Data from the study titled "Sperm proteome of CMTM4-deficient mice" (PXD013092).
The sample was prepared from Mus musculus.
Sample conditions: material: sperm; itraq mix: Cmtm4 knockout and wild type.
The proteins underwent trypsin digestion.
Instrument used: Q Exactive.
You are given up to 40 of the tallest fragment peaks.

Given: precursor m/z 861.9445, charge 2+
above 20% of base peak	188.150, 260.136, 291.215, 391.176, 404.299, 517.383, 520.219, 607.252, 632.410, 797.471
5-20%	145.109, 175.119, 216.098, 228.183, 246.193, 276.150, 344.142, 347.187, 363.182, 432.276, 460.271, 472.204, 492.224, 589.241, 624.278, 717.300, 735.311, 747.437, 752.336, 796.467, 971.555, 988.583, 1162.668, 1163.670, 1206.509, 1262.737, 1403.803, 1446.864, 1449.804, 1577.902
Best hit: [iTRAQ4plex]-DMESQQLDDILK[iTRAQ4plex]
P(correct): 99%
Modified residues: an iTRAQ 4-plex tag on the N-terminus and an iTRAQ 4-plex tag on K12
Formula: C67[13C]6H123N17[15N]2O26S
Intensity explained: 69%
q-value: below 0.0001
Source protein: Sodium/potassium-transporting ATPase subunit alpha-4 (Atp1a4, Q9WV27)
Position in protein: 681-692
Organism: Mus musculus
Neutral mass: 1721.874 Da
Residues the ladder does not order: Q6-L7
Identified fragments:
291.215: y1
404.299: y2
517.383: y3
632.410: y4
747.437: y5
988.583: y7
260.136: b1
391.176: b2
520.219: b3
607.252: b4
735.311: b5
1206.509: b9
971.555: y7-NH3
589.241: b4-H2O
717.300: b5-H2O
363.182: a2
492.224: a3
216.098: internal SQ
472.204: internal QLDD
145.109: tag ion